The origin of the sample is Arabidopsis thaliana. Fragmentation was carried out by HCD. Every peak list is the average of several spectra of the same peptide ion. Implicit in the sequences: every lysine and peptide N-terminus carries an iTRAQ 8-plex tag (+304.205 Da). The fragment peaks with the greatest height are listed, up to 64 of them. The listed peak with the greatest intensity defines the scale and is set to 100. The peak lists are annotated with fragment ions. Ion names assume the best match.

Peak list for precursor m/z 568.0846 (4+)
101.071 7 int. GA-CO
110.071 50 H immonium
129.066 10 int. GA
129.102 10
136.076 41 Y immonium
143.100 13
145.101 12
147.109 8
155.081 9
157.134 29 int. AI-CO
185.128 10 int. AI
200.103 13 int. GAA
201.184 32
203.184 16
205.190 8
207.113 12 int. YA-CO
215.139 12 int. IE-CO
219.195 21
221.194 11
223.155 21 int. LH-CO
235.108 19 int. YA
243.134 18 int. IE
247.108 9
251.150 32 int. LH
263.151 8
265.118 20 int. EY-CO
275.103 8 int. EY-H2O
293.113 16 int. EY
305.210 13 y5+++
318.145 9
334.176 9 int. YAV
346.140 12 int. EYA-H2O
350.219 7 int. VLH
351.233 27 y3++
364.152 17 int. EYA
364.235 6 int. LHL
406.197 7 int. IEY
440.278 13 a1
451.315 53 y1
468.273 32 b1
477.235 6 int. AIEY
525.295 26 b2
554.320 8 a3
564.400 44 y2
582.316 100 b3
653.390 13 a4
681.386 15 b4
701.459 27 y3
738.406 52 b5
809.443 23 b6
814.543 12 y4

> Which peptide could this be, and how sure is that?
YGGVGAAIEYAVLHLK, probability 99%

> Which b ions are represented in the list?
b1, b2, b3, b4, b5 and b6.